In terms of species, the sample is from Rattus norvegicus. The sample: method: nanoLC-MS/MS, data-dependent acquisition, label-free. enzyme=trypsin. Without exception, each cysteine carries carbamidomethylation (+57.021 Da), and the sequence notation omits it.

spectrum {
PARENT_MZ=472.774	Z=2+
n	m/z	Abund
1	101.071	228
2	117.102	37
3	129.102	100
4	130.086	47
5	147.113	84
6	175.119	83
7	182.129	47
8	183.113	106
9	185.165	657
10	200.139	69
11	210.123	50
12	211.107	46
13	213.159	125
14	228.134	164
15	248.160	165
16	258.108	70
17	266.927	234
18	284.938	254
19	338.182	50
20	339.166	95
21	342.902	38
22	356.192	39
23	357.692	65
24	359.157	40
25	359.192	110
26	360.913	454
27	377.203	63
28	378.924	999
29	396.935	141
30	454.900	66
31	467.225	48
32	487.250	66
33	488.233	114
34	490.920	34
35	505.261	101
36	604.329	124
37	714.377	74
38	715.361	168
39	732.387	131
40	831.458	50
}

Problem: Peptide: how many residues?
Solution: The peptide is 8 residues long.

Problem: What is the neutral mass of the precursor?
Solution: From (m/z − 1.00728) × 2 we get 943.533 Da.

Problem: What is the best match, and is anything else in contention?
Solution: LVQVQETK
Posterior probability: 0.99

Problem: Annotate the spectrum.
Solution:
101.07	imm(Q)
129.10	y1-18
130.09	y1-17
147.11	y1
185.17	a2
213.16	b2
248.16	y2
356.19	int(QVQ)
357.69	y6-18^2
359.16	int(QET)
359.19	y3-18
377.20	y3
487.25	y4-18
488.23	y4-17
505.26	y4
604.33	y5
714.38	y6-18
715.36	y6-17
732.39	y6
831.46	y7